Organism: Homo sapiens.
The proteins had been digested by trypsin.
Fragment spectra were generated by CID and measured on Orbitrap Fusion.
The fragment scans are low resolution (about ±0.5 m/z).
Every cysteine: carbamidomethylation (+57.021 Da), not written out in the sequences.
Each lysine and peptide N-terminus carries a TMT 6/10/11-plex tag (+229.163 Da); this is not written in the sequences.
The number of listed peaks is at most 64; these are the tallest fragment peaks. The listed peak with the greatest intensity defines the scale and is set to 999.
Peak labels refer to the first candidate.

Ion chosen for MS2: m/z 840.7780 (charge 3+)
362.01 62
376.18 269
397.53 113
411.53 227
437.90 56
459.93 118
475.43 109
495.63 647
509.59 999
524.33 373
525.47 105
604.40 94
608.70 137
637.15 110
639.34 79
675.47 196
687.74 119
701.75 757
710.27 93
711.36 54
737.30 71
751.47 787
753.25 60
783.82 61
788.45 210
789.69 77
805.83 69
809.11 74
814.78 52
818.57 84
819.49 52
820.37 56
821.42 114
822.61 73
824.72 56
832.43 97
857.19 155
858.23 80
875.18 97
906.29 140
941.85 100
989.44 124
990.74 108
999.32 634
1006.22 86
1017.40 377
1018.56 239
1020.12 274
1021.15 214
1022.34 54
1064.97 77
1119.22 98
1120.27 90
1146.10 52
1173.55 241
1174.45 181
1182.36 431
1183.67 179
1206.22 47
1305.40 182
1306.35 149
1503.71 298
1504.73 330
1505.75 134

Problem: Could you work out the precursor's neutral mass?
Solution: By the relation M = (m/z − 1.00728) × 3, M is 2519.312 Da.

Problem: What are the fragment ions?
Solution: 524.33: y4 | 639.34: y5 | 710.27: y6 | 857.19: y7 | 1020.12: y8 | 1119.22: y9 | 1305.40: y11 | 1503.71: y13 | 1064.97: y17^2 | 821.42: b3 | 411.53: b3^2 | 459.93: b4^2 | 1017.40: b5 | 509.59: b5^2 | 608.70: b7^2 | 637.15: b8^2 | 701.75: b9^2 | 832.43: b11^2 | 906.29: b12^2 | 941.85: b13^2 | 999.32: b14^2 | 1173.55: b17^2 | 525.47: y4+i | 711.36: y6+i | 822.61: b3+i | 858.23: y7+i | 1018.56: b5+i | 1021.15: y8+i | 1306.35: y11+i | 1504.73: y13+i

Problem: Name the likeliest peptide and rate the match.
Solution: YKAPVPTGEVYFADSFDR
Match probability: 0.99
Alternative assignments: nothing close